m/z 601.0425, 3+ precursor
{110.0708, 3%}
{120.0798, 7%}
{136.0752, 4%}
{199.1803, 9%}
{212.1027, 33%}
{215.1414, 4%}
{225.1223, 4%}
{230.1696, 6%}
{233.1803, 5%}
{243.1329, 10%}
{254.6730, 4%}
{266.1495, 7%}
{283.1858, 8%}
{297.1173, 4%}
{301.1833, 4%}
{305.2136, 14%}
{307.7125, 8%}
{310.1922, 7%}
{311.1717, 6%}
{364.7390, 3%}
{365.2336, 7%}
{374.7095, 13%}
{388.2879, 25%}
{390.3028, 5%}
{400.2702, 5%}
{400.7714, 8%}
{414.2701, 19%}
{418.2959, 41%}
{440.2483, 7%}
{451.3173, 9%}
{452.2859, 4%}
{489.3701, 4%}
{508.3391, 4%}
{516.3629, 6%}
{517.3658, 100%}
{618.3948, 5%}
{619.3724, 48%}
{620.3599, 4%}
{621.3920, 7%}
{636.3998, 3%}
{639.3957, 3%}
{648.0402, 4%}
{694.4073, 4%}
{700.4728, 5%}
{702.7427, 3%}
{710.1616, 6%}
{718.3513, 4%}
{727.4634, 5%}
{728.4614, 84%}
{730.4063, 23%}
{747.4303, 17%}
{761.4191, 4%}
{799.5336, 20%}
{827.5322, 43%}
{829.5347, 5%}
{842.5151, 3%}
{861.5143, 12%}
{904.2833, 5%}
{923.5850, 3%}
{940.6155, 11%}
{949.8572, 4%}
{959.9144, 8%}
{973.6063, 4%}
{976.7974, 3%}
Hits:
1. (tmtpro)-IVPNVLLEQ(-nh3)GK(tmtpro), 50%
Fragment ions:
ion	m/z
y1	451.3173
y2	508.3391
y2²⁺	254.6730
y3	619.3724
y3²⁺	310.1922
y4²⁺	374.7095
y5	861.5143
b1	418.2959
b2	517.3658
b4	728.4614
b5	827.5322
b6	940.6155
y4-H2O	730.4063
b6-NH3	923.5850
a1	390.3028
a2	489.3701
a5	799.5336
PN internal	212.1027
LE-H2O internal	225.1223
LE internal	243.1329
VPN internal	311.1717
cleaved tag	305.2136

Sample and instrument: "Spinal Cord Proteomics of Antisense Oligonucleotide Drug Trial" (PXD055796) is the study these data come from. Derived from Homo sapiens. The digesting enzyme was trypsin. MS2 spectra: HCD, acquired on Orbitrap Astral.